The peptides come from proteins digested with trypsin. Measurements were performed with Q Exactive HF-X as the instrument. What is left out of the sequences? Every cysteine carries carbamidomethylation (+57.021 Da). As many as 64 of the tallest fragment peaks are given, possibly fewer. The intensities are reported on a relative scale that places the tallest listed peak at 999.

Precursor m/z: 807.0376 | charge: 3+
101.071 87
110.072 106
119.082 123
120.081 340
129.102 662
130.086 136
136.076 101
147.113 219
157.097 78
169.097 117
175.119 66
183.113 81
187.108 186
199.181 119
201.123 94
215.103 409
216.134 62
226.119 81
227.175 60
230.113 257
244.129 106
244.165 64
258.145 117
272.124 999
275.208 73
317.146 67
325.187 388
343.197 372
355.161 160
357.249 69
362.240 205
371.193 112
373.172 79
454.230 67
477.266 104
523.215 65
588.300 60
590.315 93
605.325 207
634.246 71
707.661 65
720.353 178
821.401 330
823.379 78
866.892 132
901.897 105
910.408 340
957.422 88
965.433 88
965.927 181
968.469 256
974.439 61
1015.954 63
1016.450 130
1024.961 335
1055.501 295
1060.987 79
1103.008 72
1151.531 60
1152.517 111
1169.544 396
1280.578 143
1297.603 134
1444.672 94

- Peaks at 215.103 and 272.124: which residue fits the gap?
  Peak-to-peak difference 57.021; matches glycine (G), residue mass 57.021.

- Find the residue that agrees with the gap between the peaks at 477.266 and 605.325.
  With a residue mass of 128.059, glutamine (Q) matches the gap of 128.059.

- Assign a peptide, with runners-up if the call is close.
  VDGVTQSSSNFQNSFTDQDSKK (firm)

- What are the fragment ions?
  147.113 = y1, 275.208 = y2, 362.240 = y3, 477.266 = y4, 605.325 = y5, 720.353 = y6, 821.401 = y7, 968.469 = y8, 1055.501 = y9, 1169.544 = y10, 1297.603 = y11, 1444.672 = y12, 823.379 = y14++, 866.892 = y15++, 910.408 = y16++, 974.439 = y17++, 1024.961 = y18++, 1103.008 = y20++, 215.103 = b2, 272.124 = b3, 371.193 = b4, 129.102 = y1-H2O, 130.086 = y1-NH3, 588.300 = y5-NH3, 1151.531 = y10-H2O, 1152.517 = y10-NH3, 1280.578 = y11-NH3, 901.897 = y16-NH3++, 965.433 = y17-H2O++, 965.927 = y17-NH3++, 1015.954 = y18-H2O++, 1016.450 = y18-NH3++, 454.230 = b5-H2O, 957.422 = b10-H2O, 187.108 = a2, 244.129 = a3, 343.197 = a4, 157.097 = GV internal, 183.113 = VT-H2O internal, 201.123 = VT internal, 216.134 = SK internal, 230.113 = TQ internal, 258.145 = GVT internal, 317.146 = TQS internal, 373.172 = DGVT internal, 101.071 = Q immonium, 120.081 = F immonium

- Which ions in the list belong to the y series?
  y1, y2, y3, y4, y5, y6, y7, y8, y9, y10, y11, y12, y14, y15, y16, y17, y18 and y20.